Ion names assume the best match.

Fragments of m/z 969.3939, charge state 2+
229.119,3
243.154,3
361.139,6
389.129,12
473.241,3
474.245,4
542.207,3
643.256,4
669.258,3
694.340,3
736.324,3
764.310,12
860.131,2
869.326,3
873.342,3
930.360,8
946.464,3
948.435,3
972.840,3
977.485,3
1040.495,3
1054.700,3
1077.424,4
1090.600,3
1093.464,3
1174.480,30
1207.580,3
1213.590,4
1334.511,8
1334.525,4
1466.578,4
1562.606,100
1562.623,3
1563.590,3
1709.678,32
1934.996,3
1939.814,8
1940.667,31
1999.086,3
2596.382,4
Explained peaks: y6+ = 873.34, y7+ +G = 930.36, y8+ +F = 1077.42, y9+ +P = 1174.48, y10+ +C(+57.02) = 1334.51, y12+ +PM = 1562.61, y13+ +F = 1709.68, b2+ +DL = 229.12, b4+ +FP = 473.24, b6+ +MC(+57.02) = 764.31, internal PMC(+57.02) = 389.13
Best candidate: DLFPMC(+57.02)PFGC(+57.02)QC(+57.02)YSR - 99%
Mods: carbamidomethylation on C6, carbamidomethylation on C10 and carbamidomethylation on C12
Elemental formula: C83H120N22O24S4
Backbone bonds with an ion: 8 of 14
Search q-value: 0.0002
Source protein: Asporin (ASPN, Q9BXN1)
Measured neutral mass: 1936.773 Da
Specificity: one end was not made by the enzyme
Residues the ladder does not order: D1-L2, C10-R15

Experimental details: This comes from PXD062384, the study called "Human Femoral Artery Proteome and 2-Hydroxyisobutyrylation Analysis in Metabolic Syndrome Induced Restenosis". This sample is of Homo sapiens origin. Proteolytic enzyme: trypsin. The mass spectrometer was timsTOF Pro. The peak lists were processed by MaxQuant, which moves fragments of known charge to their 1+ m/z.